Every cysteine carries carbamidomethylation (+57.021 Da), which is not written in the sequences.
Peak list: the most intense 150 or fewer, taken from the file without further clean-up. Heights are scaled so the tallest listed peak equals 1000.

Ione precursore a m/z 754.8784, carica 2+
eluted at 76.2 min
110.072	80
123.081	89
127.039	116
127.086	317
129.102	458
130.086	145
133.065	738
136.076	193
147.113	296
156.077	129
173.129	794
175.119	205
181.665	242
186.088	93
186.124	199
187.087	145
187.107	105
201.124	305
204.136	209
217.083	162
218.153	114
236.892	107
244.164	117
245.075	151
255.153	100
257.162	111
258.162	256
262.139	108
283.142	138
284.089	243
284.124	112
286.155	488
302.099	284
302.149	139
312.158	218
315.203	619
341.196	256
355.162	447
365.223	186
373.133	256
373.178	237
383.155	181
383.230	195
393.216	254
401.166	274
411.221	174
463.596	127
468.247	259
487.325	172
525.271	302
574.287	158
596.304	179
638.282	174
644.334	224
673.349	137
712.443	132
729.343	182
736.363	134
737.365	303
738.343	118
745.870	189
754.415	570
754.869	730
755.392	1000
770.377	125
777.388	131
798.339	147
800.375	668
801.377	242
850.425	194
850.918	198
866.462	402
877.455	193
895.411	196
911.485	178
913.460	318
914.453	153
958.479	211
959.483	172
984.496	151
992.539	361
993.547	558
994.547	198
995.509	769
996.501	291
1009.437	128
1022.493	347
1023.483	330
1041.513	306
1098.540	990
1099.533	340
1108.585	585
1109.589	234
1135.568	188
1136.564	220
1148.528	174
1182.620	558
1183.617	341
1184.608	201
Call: [Gln->pyro-Glu]-QVTVGGAIACDIHGK (99%)
Mass error: -2.0 ppm; Share of listed intensity explained: 24%; Bond coverage: 10 of 14; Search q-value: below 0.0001; Protein match: Decaprenylphosphoryl-beta-D-ribose oxidase (dprE1, P9WJF1); Organism: Mycobacterium tuberculosis; Observed mass: 1507.742 Da
Interpreted peaks: 110.07 Imm-H | 129.10 y(1)-H2O+ | 130.09 y(1)-NH3+ | 147.11 y(1)+ | 186.09 GGA internal | 186.12 y(2)-H2O+ | 187.11 y(2)-NH3+ | 204.14 y(2)+ | 312.16 b(3)+ | 341.20 y(3)+ | 383.23 a(4)+ | 393.22 b(4)-H2O+ | 411.22 b(4)+ | 468.25 b(5)+ | 525.27 b(6)+ | 596.30 b(7)+ | 729.34 y(6)+ | 745.87 precursor-H2O++ | 800.38 y(7)+ | 801.38 y(7)+ isotope | 913.46 y(8)+ | 984.50 y(9)+ | 1041.51 y(10)+ | 1098.54 y(11)+

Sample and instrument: This sample is of Mycobacterium tuberculosis H37Rv origin. Proteolysis was carried out with trypsin. Recorded on Orbitrap Eclipse.